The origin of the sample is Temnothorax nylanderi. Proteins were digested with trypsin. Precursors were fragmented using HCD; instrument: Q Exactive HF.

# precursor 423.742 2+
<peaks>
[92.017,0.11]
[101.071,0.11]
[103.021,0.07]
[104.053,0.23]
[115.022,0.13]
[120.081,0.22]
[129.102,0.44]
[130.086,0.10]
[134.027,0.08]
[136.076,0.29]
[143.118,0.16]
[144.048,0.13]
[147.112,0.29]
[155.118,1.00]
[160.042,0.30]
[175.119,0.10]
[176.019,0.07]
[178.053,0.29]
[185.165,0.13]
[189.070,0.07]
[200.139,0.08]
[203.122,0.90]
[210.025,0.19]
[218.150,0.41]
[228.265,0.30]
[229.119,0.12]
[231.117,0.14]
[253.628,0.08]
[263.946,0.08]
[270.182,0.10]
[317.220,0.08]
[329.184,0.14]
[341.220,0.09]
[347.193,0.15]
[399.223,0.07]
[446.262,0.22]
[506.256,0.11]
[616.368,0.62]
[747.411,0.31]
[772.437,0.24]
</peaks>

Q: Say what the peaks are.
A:
147.112,y1 +K
218.150,y2 +A
347.193,y3 +E
446.262,y4 +V
616.368,y6 +GI
747.411,y7 +M
231.117,b2 +VM
129.102,y1-H2O
130.086,y1-NH3
200.139,y2-H2O
329.184,y3-H2O
203.122,a2
270.182,int(GIV)
399.223,int(GIVE)
104.053,immonium M

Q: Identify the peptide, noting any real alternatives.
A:
1. VMGIVEAK - 99%

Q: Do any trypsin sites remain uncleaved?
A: None present.

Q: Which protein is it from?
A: Fatty acid synthase (LOC112456262, A0A6J1PYK4, Temnothorax curvispinosus), residues 1531 to 1538.

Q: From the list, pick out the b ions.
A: b2.